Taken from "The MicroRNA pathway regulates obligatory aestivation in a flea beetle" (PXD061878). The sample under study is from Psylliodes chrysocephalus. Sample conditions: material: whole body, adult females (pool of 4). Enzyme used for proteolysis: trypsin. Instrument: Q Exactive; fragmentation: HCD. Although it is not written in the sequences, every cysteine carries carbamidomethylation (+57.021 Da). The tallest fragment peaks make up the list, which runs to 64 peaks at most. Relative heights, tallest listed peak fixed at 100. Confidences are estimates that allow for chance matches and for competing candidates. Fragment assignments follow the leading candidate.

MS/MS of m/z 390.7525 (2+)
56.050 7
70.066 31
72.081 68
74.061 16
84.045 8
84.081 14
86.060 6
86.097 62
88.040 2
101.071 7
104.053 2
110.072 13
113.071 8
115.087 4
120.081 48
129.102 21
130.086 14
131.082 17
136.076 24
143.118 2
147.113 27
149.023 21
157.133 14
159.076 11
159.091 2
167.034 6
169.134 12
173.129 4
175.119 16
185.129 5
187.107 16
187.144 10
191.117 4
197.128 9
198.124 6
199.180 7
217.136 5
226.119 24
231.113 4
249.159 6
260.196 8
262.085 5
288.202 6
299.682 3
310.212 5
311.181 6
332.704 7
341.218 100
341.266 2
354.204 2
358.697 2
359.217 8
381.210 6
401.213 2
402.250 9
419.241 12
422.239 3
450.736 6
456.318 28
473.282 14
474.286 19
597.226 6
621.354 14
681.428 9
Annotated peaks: imm P = 70.066, imm V = 72.081, imm Q-NH3 = 84.045, imm K-NH3 = 84.081, imm L/I = 86.097, imm Q = 101.071, y1-H2O = 129.102, y1-NH3 = 130.086, y1 = 147.113, a2 = 169.134, b2 = 197.128, internal-PQ-CO = 198.124, internal-PQ = 226.119, y2 = 260.196, internal-PVL = 310.212, y6-NH3 2+ = 332.704, y6 2+ = 341.218, b4 = 422.239, y4 = 456.318, y6 = 681.428
Candidate sequences:
  VPQPVLK (firm, 99%)
PTMs: none; Monoisotopic mass: 779.4905 Da; Mass error: -0.1 ppm; Precursor neutral mass: 779.490 Da; Order not fixed by the main ion series: none